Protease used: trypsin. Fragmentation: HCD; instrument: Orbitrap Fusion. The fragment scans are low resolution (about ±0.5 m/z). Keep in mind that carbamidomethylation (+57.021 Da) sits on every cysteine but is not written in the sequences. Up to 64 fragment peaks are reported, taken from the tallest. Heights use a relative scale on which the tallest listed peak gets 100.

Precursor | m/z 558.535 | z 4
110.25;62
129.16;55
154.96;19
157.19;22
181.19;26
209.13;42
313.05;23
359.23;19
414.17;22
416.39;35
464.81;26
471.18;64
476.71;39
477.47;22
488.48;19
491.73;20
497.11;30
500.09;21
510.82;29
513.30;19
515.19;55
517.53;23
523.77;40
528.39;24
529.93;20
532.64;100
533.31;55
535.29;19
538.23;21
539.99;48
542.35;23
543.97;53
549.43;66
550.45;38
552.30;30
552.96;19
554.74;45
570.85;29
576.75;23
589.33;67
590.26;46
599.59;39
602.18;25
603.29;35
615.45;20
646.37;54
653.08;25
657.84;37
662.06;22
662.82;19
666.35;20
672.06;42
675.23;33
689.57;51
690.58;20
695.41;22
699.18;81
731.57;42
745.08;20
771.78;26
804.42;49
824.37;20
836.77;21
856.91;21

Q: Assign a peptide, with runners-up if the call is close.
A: HAEGGRADQAAIIHDSPVTGTK [99%]

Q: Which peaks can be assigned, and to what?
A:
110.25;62 imm(H)
129.16;55 y1-H2O+
154.96;19 ?
157.19;22 ?
181.19;26 a2+
209.13;42 b2+
313.05;23 ?
359.23;19 ?
414.17;22 ?
416.39;35 ?
464.81;26 ?
471.18;64 ?
476.71;39 b14+++
477.47;22 ?
488.48;19 ?
491.73;20 ?
497.11;30 ?
500.09;21 ?
510.82;29 ?
513.30;19 ?
515.19;55 b15+++
517.53;23 ?
523.77;40 ?
528.39;24 ?
529.93;20 ?
532.64;100 b11++
533.31;55 ?
535.29;19 ?
538.23;21 ?
539.99;48 ?
542.35;23 ?
543.97;53 ?
549.43;66 ?
550.45;38 ?
552.30;30 ?
552.96;19 ?
554.74;45 ?
570.85;29 ?
576.75;23 ?
589.33;67 b12++
590.26;46 ?
599.59;39 ?
602.18;25 y6+
603.29;35 ?
615.45;20 ?
646.37;54 ?
653.08;25 ?
657.84;37 ?
662.06;22 ?
662.82;19 ?
666.35;20 ?
672.06;42 ?
675.23;33 y20+++
689.57;51 y7+
690.58;20 y7+ M+1
695.41;22 ?
699.18;81 ?
731.57;42 ?
745.08;20 ?
771.78;26 b15++
804.42;49 y8+
824.37;20 ?
836.77;21 ?
856.91;21 ?

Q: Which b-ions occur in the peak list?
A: b2, b11, b12, b14 and b15.

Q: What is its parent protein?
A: Propionyl-CoA synthetase (KEC54_11260, A0AAX3WKD4), residues 71 to 92; the same sequence is also encoded elsewhere (other genes: 1).

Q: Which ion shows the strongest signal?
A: The peak at m/z 532.64 is b11++: the first 11 residues (HAEGGRADQAA), charge 2+.